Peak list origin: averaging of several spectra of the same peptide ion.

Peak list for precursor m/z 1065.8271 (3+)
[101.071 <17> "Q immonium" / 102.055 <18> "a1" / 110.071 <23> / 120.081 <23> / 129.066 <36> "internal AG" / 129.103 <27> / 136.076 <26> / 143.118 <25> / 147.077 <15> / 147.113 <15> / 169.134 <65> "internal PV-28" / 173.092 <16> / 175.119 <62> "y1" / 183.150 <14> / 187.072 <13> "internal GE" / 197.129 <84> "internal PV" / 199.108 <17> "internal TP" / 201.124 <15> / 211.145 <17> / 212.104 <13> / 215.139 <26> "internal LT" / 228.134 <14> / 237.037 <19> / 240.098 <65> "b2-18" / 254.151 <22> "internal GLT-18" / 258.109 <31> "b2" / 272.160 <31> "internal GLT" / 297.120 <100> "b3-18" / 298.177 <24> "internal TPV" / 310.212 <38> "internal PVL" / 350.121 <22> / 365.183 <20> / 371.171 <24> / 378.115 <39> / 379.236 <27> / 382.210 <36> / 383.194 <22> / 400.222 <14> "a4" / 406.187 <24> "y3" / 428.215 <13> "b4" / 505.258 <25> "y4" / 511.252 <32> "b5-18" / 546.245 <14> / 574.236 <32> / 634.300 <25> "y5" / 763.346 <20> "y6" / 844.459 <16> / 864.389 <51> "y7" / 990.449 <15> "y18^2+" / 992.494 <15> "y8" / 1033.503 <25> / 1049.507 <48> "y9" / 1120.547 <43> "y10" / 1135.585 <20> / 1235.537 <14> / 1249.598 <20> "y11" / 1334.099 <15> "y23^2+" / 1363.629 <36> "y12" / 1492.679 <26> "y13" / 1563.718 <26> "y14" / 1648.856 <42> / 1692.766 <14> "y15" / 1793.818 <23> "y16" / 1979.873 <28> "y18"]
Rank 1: EQGLTPVLC[+162.0528]IGETEAENEAGKTEEVC[+57.0215]AR
Match probability: 0.99
Formula: C130H215N35O54S2 | Monoisotopic mass: 3194.4595 Da | Organism: Escherichia coli | Order not fixed by the main ion series: E1-Q2, G3-L4, P6-I10, G11-E12, C26-A27

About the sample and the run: The sample comes from Escherichia coli. Fragmentation method: HCD.